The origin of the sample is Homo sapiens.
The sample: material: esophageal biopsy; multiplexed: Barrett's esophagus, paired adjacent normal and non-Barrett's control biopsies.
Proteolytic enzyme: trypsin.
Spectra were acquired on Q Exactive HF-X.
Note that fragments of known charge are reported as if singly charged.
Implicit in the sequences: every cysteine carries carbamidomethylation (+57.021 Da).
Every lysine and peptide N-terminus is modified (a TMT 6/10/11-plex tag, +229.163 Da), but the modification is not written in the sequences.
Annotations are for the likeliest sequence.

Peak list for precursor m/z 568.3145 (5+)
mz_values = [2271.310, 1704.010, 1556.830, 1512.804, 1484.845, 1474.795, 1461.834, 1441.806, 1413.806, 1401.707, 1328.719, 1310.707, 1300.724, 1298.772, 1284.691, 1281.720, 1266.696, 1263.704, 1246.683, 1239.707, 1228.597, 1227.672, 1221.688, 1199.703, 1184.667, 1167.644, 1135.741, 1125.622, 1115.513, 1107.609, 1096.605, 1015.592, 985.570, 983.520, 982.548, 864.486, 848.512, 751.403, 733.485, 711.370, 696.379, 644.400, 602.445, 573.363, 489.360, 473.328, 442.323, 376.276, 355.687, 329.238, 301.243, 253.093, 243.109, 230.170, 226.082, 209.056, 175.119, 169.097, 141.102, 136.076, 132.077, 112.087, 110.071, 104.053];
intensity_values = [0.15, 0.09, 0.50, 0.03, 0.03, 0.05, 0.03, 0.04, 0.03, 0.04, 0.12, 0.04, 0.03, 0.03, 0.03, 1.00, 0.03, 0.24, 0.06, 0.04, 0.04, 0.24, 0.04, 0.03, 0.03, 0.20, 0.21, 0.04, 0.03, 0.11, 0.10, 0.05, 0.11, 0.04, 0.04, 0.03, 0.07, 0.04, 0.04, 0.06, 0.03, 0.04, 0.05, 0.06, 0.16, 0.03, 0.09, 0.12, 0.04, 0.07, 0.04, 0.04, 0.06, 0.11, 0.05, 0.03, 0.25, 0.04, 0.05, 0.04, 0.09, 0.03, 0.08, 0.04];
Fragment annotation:
| m/z | ion |
|---|---|
| 104.053 | immonium M |
| 112.087 | immonium R-NH3 |
| 141.102 | internal-PA-CO |
| 169.097 | internal-PA |
| 175.119 | y1 |
| 230.170 | tag ion |
| 301.243 | a1 |
| 329.238 | b1 |
| 442.323 | b2 |
| 573.363 | b3 |
| 644.400 | b4 |
| 696.379 | y6-NH3 |
| 983.520 | y8-NH3 |
| 1015.592 | b7 |
| 1096.605 | y9-NH3 |
| 1167.644 | y10-NH3 |
| 1184.667 | y10 |
| 1227.672 | b9 |
| 1263.704 | y11-H2O |
| 1281.720 | y11 |
| 1300.724 | a10 |
| 1310.707 | b10-H2O |
| 1328.719 | b10 |
| 1413.806 | a11 |
| 1441.806 | b11 |
| 1556.830 | b12 |
Top candidate: VLMATNRPDTLDPALMRPGRLDR
Confidence in the match: secure
Other contenders: nothing close
Monoisotopic mass: 2836.5367 Da
Precursor error: -0.2 ppm
Cleavages seen: 11 of 22
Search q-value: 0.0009
Protein: 26S proteasome regulatory subunit 7 (PSMC2, P35998)
Protein's organism: Homo sapiens
Neutral mass: 2836.536 Da